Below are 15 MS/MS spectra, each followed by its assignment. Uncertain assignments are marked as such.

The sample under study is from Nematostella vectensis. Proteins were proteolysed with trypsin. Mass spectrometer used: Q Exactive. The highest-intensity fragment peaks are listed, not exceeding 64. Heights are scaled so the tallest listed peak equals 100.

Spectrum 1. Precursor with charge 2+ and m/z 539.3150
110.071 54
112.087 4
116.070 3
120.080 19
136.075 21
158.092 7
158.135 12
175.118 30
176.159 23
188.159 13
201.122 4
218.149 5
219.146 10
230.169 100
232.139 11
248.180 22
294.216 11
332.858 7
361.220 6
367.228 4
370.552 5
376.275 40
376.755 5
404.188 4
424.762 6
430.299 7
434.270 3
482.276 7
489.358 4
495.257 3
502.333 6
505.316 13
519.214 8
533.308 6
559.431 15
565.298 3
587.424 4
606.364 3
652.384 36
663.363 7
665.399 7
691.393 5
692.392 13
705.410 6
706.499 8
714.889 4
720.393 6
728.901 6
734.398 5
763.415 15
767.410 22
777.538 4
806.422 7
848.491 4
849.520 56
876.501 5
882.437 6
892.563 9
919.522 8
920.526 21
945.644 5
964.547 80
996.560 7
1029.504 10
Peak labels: none
Match: no peptide assigned

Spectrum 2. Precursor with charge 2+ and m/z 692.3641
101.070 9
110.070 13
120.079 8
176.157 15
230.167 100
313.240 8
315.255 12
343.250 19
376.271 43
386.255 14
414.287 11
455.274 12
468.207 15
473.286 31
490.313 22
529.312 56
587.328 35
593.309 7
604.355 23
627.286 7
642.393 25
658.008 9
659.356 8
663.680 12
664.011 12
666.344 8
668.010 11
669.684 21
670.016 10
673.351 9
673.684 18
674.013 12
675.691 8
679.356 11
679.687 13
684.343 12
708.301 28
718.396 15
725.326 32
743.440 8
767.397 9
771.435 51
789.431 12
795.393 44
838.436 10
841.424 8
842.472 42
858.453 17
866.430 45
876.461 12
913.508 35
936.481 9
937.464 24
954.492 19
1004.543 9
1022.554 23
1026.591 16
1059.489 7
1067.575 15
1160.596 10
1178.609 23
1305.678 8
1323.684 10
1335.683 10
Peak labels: none
Match: unknown

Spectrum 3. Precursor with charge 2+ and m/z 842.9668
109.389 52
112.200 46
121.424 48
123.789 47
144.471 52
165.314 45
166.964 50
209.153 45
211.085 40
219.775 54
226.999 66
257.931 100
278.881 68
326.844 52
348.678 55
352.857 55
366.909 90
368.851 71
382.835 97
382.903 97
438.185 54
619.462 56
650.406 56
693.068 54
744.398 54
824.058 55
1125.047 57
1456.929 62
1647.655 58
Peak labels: none
Match: no confident match

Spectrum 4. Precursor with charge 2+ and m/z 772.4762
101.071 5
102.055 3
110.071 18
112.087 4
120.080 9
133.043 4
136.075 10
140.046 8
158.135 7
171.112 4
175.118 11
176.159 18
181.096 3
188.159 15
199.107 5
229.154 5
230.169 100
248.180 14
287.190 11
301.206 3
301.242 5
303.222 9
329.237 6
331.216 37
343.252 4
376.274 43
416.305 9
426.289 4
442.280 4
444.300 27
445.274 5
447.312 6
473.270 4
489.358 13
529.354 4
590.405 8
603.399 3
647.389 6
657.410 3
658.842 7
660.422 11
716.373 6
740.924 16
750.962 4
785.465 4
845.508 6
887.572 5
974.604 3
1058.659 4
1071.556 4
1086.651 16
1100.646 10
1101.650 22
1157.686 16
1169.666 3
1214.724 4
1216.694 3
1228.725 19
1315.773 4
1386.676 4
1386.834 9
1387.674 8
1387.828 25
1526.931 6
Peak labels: 376.27 y_1, 489.36 y_2, 603.40 y_3, 660.42 y_4, 1100.65 y_8, 331.22 b_1, 444.30 b_2, 426.29 b_2-H2O, 303.22 a_1, 416.31 a_2, 102.06 imm. E, 230.17 cleaved tag
Match: [TMT6plex]-TLPTEIGNLK[TMT6plex] (0.85)
Protein: PDZ domain-containing protein (NEMVEDRAFT_v1g10117, A7SS78)
Position in protein: 158-167

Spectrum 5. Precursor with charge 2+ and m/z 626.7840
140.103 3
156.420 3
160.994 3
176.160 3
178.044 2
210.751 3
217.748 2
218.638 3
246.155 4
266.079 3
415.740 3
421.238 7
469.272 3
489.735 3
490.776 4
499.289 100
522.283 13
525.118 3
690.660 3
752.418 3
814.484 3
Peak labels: none
Match: unidentified

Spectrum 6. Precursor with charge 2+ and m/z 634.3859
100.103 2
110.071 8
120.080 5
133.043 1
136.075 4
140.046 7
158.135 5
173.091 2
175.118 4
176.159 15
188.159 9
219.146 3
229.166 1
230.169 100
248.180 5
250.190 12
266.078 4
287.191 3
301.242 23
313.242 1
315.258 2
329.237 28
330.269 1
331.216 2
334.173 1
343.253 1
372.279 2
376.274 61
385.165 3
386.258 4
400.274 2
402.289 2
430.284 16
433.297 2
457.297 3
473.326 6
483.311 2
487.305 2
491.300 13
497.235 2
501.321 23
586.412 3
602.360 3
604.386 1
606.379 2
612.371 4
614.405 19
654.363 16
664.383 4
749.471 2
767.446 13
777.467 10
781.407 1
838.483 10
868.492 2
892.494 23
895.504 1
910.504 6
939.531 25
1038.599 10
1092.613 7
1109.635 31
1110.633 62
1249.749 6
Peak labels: 376.27 y_1, 491.30 y_2, 654.36 y_3, 767.45 y_4, 838.48 y_5, 939.53 y_6, 329.24 b_1, 430.28 b_2, 501.32 b_3, 614.41 b_4, 777.47 b_5, 892.49 b_6, 483.31 b_3-H2O, 301.24 a_1, 402.29 a_2, 473.33 a_3, 586.41 a_4, 749.47 a_5, 173.09 internal-TA, 136.08 imm. Y, 230.17 cleaved tag
Match: [TMT6plex]-VTALYDK[TMT6plex] (0.90)
Protein: Pre-mRNA-processing factor 39 (NEMVEDRAFT_v1g11203, A7SSQ6)
Position in protein: 142-148

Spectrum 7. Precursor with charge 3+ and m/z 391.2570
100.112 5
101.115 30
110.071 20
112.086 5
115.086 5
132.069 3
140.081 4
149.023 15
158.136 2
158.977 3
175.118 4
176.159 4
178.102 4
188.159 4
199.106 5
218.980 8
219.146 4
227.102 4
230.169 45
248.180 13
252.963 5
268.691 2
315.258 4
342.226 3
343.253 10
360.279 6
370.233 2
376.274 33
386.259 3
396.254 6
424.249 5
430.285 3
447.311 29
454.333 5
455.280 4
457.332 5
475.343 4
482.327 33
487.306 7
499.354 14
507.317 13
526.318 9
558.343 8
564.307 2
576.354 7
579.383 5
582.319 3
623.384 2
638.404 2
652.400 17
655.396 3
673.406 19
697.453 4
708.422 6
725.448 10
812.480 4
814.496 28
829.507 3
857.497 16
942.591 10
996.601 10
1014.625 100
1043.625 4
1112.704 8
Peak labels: none
Match: unidentified

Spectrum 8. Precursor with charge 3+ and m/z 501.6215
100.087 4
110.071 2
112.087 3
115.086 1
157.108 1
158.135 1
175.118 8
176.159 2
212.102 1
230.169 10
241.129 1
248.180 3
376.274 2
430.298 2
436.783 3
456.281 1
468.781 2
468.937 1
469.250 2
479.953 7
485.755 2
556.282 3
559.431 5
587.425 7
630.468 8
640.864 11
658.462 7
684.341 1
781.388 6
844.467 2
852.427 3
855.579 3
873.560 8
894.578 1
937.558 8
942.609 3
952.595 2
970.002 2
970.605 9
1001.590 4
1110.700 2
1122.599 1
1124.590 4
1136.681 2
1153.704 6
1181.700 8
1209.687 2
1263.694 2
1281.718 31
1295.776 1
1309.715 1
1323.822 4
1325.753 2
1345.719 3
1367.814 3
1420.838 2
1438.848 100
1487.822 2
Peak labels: 175.12 y_1, 587.43 b_1, 658.46 b_2, 970.61 b_5, 1181.70 b_7, 157.11 y_1-H2O, 469.25 y_4-CH4SO, 556.28 y_5-CH4SO, 684.34 y_6-CH4SO, 781.39 y_7-CH4SO, 852.43 y_8-CH4SO, 952.60 b_5-H2O, 559.43 a_1, 630.47 a_2, 942.61 a_5, 1153.70 a_7, 112.09 imm. R-NH3, 230.17 cleaved tag
Match: [TMT6plex]-K[TMT6plex]APQSPNM[Oxidation]R (0.65)

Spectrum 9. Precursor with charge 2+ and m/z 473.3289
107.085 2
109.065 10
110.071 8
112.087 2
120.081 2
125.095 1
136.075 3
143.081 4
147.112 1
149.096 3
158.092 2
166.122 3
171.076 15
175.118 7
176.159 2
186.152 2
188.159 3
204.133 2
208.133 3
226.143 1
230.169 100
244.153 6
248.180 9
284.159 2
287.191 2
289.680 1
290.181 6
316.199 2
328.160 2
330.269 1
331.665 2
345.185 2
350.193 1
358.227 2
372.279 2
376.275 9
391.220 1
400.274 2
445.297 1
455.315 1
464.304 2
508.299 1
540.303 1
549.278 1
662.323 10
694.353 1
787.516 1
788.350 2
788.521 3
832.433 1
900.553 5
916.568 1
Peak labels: none
Match: unknown

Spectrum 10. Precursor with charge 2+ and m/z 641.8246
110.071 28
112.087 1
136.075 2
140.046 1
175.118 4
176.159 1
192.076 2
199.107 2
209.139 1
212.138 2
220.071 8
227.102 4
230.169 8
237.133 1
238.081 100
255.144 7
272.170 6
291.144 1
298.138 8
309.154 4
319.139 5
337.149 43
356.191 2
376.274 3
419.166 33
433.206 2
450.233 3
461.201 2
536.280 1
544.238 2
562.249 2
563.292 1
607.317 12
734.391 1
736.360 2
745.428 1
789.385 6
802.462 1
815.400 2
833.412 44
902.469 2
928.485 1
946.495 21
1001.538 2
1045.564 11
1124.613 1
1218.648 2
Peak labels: none
Match: none found

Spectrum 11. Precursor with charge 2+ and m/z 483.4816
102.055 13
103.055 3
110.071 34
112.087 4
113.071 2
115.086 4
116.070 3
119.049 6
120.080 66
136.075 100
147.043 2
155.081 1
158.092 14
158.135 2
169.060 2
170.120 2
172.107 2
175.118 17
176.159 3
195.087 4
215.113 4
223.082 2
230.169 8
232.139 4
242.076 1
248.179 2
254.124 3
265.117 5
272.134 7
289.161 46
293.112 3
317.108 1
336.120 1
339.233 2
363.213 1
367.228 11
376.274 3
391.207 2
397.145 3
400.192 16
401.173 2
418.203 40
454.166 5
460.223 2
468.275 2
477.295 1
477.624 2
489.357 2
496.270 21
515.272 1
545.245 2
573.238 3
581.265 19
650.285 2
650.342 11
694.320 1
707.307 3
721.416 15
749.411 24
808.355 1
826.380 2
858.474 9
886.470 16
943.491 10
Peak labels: none
Match: unidentified

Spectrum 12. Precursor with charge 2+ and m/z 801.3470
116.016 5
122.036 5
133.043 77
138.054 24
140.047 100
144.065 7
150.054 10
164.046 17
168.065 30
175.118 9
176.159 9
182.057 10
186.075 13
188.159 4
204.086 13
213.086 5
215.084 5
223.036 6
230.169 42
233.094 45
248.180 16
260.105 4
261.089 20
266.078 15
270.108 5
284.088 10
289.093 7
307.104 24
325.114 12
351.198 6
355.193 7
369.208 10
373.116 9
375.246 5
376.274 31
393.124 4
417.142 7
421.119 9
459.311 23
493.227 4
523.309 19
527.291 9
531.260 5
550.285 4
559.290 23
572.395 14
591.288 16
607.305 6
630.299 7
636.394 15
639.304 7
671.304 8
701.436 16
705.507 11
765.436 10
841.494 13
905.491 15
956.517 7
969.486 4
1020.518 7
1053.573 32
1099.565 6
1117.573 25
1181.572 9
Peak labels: none
Match: no reliable match

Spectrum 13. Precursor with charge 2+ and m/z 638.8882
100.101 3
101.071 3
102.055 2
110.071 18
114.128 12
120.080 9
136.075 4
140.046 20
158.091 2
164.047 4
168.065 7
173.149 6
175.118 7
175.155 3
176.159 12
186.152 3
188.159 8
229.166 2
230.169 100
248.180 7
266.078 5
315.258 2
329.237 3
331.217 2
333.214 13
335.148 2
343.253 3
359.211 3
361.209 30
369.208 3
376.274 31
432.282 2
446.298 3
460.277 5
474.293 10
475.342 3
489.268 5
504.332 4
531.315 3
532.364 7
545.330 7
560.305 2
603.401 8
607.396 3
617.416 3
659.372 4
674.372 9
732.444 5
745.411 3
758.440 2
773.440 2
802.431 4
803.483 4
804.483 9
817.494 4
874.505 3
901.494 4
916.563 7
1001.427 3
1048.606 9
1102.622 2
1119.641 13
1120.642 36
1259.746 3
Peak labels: 376.27 y_1, 504.33 y_2, 617.42 y_3, 817.49 y_5, 916.56 y_6, 361.21 b_1, 460.28 b_2, 531.32 b_3, 773.44 b_5, 901.49 b_6, 333.21 a_1, 432.28 a_2, 101.07 imm. Q, 102.06 imm. E, 230.17 cleaved tag
Match: [TMT6plex]-MVAELQK[TMT6plex] (0.75)

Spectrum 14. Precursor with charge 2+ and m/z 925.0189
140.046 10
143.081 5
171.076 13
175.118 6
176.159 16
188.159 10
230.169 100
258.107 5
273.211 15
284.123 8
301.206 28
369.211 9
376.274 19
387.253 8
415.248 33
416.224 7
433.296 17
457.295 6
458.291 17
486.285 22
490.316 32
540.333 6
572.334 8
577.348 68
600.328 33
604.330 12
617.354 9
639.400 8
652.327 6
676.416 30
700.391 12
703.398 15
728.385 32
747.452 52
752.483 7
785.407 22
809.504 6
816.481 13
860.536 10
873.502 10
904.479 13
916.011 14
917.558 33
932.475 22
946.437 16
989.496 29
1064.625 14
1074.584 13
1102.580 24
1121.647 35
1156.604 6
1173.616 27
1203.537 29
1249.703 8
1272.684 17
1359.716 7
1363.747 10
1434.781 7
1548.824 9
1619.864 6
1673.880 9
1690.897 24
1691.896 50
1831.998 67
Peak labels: none
Match: no reliable match

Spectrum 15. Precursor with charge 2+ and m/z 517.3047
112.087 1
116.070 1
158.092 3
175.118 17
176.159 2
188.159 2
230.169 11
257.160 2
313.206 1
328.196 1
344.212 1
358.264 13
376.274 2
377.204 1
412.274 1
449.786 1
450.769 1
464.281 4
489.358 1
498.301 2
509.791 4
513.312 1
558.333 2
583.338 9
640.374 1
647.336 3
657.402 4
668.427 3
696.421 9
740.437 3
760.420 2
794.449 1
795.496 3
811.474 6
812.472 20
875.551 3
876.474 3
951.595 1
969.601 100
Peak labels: 175.12 y_1, 558.33 y_5, 657.40 y_6, 377.20 b_1, 647.34 b_4, 760.42 b_5, 158.09 y_1-NH3, 257.16 y_2-NH3, 640.37 y_6-NH3, 412.27 b_2-CH4SO, 583.34 b_4-CH4SO, 696.42 b_5-CH4SO, 112.09 imm. R-NH3, 230.17 cleaved tag
Match: [TMT6plex]-M[Oxidation]VGNLVR (0.90)